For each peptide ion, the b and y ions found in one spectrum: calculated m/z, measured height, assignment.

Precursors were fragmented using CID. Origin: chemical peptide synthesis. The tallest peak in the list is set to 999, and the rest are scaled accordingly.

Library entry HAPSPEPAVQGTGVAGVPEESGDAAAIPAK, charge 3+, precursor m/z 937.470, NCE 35
<peaks>
#1 1248.604=999 <b27++>
#2 778.397=959 <b17++>
#3 1255.616=669 <y13>
#4 628.312=220 <y13++>
#5 728.863=200 <b16++>
#6 1192.062=200 <b26++>
#7 315.203=130 <y3>
#8 700.352=120 <b15++>
#9 1555.786=90 <b17>
#10 1156.543=60 <b25++>
#11 1411.706=60 <y15>
#12 664.833=40 <b14++>
#13 900.479=40 <y10>
#14 428.287=30 <y4>
#15 619.283=30 <b6>
#16 813.446=30 <y9>
#17 886.442=30 <b9>
#18 999.482=30 <b21++>
#19 499.324=20 <y5>
#20 570.361=20 <y6>
#21 615.299=20 <b13++>
#22 641.398=20 <y7>
#23 677.846=20 <y14++>
#24 706.357=20 <y15++>
#25 756.425=20 <y8>
#26 962.984=20 <y21++>
#27 1014.500=20 <b10>
#28 1029.521=20 <y11>
#29 1096.563=20 <y24++>
#30 1253.127=20 <y27++>
#31 1328.659=20 <b14>
#32 1332.649=20 <b29++>
#33 1354.685=20 <y14>
#34 1399.696=20 <b15>
#35 1482.743=20 <y16>
#36 787.373=10 <b8>
#37 891.444=10 <b19++>
#38 1085.506=10 <b23++>
#39 1158.564=10 <y12>
</peaks>

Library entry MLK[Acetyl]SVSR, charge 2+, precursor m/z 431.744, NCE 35
<peaks>
#1 618.357=999 <y5>
#2 448.251=599 <y4>
#3 415.237=430 <b3>
#4 245.132=220 <b2>
#5 309.682=170 <y5++>
#6 366.224=150 <y6++>
#7 731.441=150 <y6>
#8 262.151=100 <y2>
#9 361.219=70 <y3>
#10 502.269=30 <b4>
#11 175.119=20 <y1>
#12 601.338=10 <b5>
#13 688.370=10 <b6>
</peaks>

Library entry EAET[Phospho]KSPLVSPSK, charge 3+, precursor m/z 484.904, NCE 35
<peaks>
#1 364.221=999 <y7++>
#2 517.298=809 <y5>
#3 418.230=539 <y4>
#4 518.242=380 <b9++>
#5 468.707=280 <b8++>
#6 209.618=180 <y4++>
#7 630.382=170 <y6>
#8 331.198=120 <y3>
#9 727.435=120 <y7>
#10 726.271=100 <b6>
#11 412.165=80 <b7++>
#12 471.785=80 <y9++>
#13 259.153=70 <y5++>
#14 407.737=60 <y8++>
#15 201.087=40 <b2>
#16 363.639=40 <b6++>
#17 662.331=40 <y12++>
#18 315.695=30 <y6++>
#19 626.813=30 <y11++>
#20 639.239=30 <b5>
#21 653.800=30 <b12++>
#22 147.113=20 <y1>
#23 234.145=20 <y2>
#24 330.130=20 <b3>
#25 610.284=20 <b11++>
#26 823.323=20 <b7>
#27 511.144=10 <b4>
#28 561.758=10 <b10++>
#29 814.467=10 <y8>
</peaks>

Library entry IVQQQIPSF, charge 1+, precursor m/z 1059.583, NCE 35
<peaks>
#1 710.420=999 <b6>
#2 597.336=140 <b5>
#3 894.504=30 <b8>
#4 469.277=20 <b4>
#5 847.431=20 <y7>
#6 341.218=10 <b3>
#7 350.171=10 <y3>
#8 807.472=10 <b7>
</peaks>

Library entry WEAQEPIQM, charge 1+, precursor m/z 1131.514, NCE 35
<peaks>
#1 488.254=999 <y4>
#2 982.463=749 <b8>
#3 854.404=430 <b7>
#4 644.267=310 <b5>
#5 816.392=230 <y7>
#6 617.296=150 <y5>
#7 745.355=80 <y6>
#8 387.166=50 <b3>
#9 515.225=40 <b4>
#10 391.201=30 <y3>
#11 741.320=20 <b6>
</peaks>

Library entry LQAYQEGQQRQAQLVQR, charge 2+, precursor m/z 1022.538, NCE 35
<peaks>
#1 656.366=999 <y11++>
#2 842.484=230 <y7>
#3 1869.957=190 <b16>
#4 714.426=170 <y6>
#5 1202.591=160 <b10>
#6 1741.898=120 <b15>
#7 1401.687=100 <b12>
#8 515.330=90 <y4>
#9 901.966=90 <y15++>
#10 1642.830=90 <b14>
#11 1311.724=80 <y11>
#12 1529.745=80 <b13>
#13 402.246=70 <y3>
#14 643.389=70 <y5>
#15 866.448=70 <y14++>
#16 1330.650=70 <b11>
#17 998.585=60 <y8>
#18 733.352=50 <b6>
#19 784.916=50 <y13++>
#20 701.347=40 <b12++>
#21 720.887=40 <y12++>
#22 918.432=40 <b8>
#23 313.187=30 <b3>
#24 627.855=30 <y10++>
#25 790.373=30 <b7>
#26 965.996=30 <y16++>
#27 303.178=20 <y2>
#28 476.250=20 <b4>
#29 604.309=20 <b5>
#30 765.376=20 <b13++>
#31 871.453=20 <b15++>
#32 935.482=20 <b16++>
#33 1046.490=20 <b9>
#34 1126.644=20 <y9>
#35 821.918=10 <b14++>
#36 1254.703=10 <y10>
</peaks>

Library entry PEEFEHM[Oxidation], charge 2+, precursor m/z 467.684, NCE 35
<peaks>
#1 769.315=999 <b6>
#2 166.053=959 <y1>
#3 708.266=440 <y5>
#4 227.103=300 <b2>
#5 385.161=260 <b6++>
#6 579.223=200 <y4>
#7 837.308=140 <y6>
#8 303.112=120 <y2>
#9 356.145=100 <b3>
#10 632.256=80 <b5>
#11 432.155=60 <y3>
#12 503.214=40 <b4>
#13 419.158=20 <y6++>
</peaks>

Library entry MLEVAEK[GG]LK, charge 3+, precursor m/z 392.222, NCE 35
<peaks>
#1 522.308=999 <y8++>
#2 502.335=529 <y3>
#3 465.766=519 <y7++>
#4 260.197=420 <y2>
#5 245.132=390 <b2>
#6 473.243=370 <b4>
#7 631.377=330 <y4>
#8 351.711=230 <y5++>
#9 544.280=230 <b5>
#10 702.414=170 <y5>
#11 401.245=150 <y6++>
#12 147.113=130 <y1>
#13 673.323=100 <b6>
#14 801.483=100 <y6>
#15 316.192=90 <y4++>
#16 458.234=90 <b7++>
#17 130.602=70 <y2++>
#18 251.671=70 <y3++>
#19 514.776=40 <b8++>
#20 915.460=10 <b7>
</peaks>

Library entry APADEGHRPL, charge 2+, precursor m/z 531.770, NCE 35
<peaks>
#1 522.315=999 <y4>
#2 496.251=909 <y9++>
#3 484.204=320 <b5>
#4 708.379=270 <y6>
#5 579.336=250 <y5>
#6 447.725=240 <y8++>
#7 834.385=240 <b8>
#8 355.161=210 <b4>
#9 385.256=170 <y3>
#10 823.406=170 <y7>
#11 894.443=170 <y8>
#12 229.155=160 <y2>
#13 678.284=120 <b7>
#14 412.206=110 <y7++>
#15 466.223=90 <b9++>
#16 240.134=70 <b3>
#17 417.696=70 <b8++>
#18 169.097=40 <b2>
#19 339.646=10 <b7++>
#20 541.225=10 <b6>
</peaks>

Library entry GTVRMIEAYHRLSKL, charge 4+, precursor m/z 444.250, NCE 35
<peaks>
#1 539.308=999 <y13+++>
#2 558.812=390 <y9++>
#3 494.290=350 <y8++>
#4 506.285=230 <y12+++>
#5 548.300=230 <b14+++>
#6 329.689=110 <b6++>
#7 458.772=100 <y7++>
#8 377.240=90 <y6++>
#9 615.354=90 <y10++>
#10 372.877=60 <y9+++>
#11 545.286=60 <b5>
#12 394.210=50 <b7++>
#13 572.991=50 <y14+++>
#14 159.076=40 <b2>
#15 410.572=40 <y10+++>
#16 414.246=40 <b4>
#17 658.370=40 <b6>
#18 616.414=30 <y5>
#19 273.147=20 <b5++>
#20 460.313=20 <y4>
#21 579.790=20 <b10++>
#22 680.874=20 <y11++>
#23 386.862=10 <b10+++>
#24 787.413=10 <b7>
</peaks>

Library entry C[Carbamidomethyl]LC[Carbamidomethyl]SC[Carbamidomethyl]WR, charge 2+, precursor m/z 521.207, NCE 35
<peaks>
#1 768.292=999 <y5>
#2 608.261=380 <y4>
#3 434.153=220 <b3>
#4 274.122=200 <b2>
#5 361.198=100 <y2>
#6 175.119=50 <y1>
#7 384.649=50 <y5++>
#8 867.295=40 <b6>
#9 681.215=30 <b5>
#10 881.376=30 <y6>
#11 441.191=20 <y6++>
</peaks>

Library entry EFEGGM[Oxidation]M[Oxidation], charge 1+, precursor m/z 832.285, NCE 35
<peaks>
#1 556.174=999 <y5>
#2 427.132=968 <y4>
#3 667.239=515 <b6>
#4 313.089=390 <y2>
#5 370.110=312 <y3>
#6 520.204=94 <b5>
</peaks>